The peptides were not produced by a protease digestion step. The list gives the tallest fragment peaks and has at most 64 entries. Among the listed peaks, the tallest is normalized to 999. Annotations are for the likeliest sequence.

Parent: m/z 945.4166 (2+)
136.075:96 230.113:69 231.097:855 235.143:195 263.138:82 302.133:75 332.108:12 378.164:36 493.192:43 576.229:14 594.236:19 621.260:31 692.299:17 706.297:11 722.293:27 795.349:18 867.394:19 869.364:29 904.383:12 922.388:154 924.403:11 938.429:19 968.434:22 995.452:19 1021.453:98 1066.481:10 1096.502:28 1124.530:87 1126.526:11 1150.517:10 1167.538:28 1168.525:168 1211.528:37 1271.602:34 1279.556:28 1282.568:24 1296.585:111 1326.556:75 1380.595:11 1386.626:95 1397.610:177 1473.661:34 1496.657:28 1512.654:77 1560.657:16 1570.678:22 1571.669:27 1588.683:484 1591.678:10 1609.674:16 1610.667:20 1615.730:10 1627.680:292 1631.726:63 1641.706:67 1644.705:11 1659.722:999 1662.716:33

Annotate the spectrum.
231.097 is y2, 302.133 is y3, 922.388 is y8, 1021.453 is y9, 1168.525 is y10, 1296.585 is y11, 1512.654 is y13, 1627.680 is y14, 263.138 is b2, 378.164 is b3, 493.192 is b4, 594.236 is b5, 722.293 is b6, 869.364 is b7, 968.434 is b8, 1124.530 is b9, 1271.602 is b10, 1386.626 is b11, 1473.661 is b12, 1588.683 is b13, 1659.722 is b14, 904.383 is y8-H2O, 1150.517 is y10-H2O, 1279.556 is y11-NH3, 1380.595 is y12-NH3, 1609.674 is y14-H2O, 1610.667 is y14-NH3, 576.229 is b5-H2O, 1570.678 is b13-H2O, 1571.669 is b13-NH3, 1641.706 is b14-H2O, 235.143 is a2, 1631.726 is a14, 230.113 is internal TQ, 332.108 is internal DDT, 136.075 is Y immonium

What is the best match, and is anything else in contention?
YVDDTQFVRFDSDAPD - 99%

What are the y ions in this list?
y2, y3, y8, y9, y10, y11, y13 and y14.

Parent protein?
Major histocompatibility complex, class I, A (BoLA, A0A3Q1M0A3), residues 154 to 169 (shared; other genes: 37).

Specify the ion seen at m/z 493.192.
mz=493.192; ion=b4; description=the first 4 residues (YVDD), charge 1+